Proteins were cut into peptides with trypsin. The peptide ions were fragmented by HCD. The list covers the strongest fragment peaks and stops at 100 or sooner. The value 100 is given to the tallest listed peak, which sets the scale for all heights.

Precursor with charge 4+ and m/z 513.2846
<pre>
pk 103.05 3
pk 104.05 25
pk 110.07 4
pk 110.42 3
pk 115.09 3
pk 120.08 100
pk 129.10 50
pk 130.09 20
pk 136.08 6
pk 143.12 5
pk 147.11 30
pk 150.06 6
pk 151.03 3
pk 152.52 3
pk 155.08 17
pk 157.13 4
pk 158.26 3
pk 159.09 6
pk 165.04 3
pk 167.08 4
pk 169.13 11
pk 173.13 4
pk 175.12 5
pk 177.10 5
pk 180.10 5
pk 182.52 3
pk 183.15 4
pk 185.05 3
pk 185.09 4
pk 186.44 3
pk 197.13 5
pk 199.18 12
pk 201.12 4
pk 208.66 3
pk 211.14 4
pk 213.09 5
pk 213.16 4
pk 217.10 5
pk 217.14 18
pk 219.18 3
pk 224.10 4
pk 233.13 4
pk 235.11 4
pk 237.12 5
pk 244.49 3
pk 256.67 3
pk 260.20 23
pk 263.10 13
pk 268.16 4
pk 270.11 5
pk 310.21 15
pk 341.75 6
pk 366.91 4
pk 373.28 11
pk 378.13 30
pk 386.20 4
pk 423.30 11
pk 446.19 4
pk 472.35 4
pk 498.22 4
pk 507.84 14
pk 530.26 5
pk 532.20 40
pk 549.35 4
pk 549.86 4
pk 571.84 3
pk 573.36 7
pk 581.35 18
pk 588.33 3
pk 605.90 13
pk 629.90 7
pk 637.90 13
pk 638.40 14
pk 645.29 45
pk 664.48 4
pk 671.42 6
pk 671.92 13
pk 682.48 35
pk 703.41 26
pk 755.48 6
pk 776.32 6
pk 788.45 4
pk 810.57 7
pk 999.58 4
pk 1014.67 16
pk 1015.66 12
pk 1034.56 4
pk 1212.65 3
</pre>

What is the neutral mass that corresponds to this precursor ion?
Using (m/z − 1.00728) × 4, the mass is 2049.109 Da.

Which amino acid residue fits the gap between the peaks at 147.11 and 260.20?
The spacing comes out at 113.09. That corresponds to leucine or isoleucine (L/I), residue mass 113.08.

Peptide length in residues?
Number of residues: 18.

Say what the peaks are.
147.11 is y1, 260.20 is y2, 373.28 is y3, 472.35 is y4, 682.48 is y6, 341.75 is y6++, 810.57 is y7, 1014.67 is y9, 507.84 is y9++, 581.35 is y10++, 637.90 is y11++, 703.41 is y12++, 263.10 is b2, 378.13 is b3, 532.20 is b5, 645.29 is b6, 776.32 is b7, 129.10 is y1-H2O, 130.09 is y1-NH3, 549.35 is y10-CH4SO++, 605.90 is y11-CH4SO++, 671.42 is y12-CH4SO++, 235.11 is a2, 155.08 is int(PG), 183.15 is int(PL-CO), 185.09 is int(DP-CO), 211.14 is int(PL), 213.09 is int(DP), 213.16 is int(LV), 268.16 is int(PGL), 270.11 is int(DPG), 310.21 is int(PLV), 423.30 is int(PLVL), 104.05 is imm. M, 120.08 is imm. F, 638.40 is y11++ isotope

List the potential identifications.
FDDPGLMLM(+15.99)GFKPLVLLK
ID confidence: fairly high, 95%

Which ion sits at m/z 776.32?
mz=776.32; ion=b7; description=the first 7 residues (FDDPGLM), charge 1+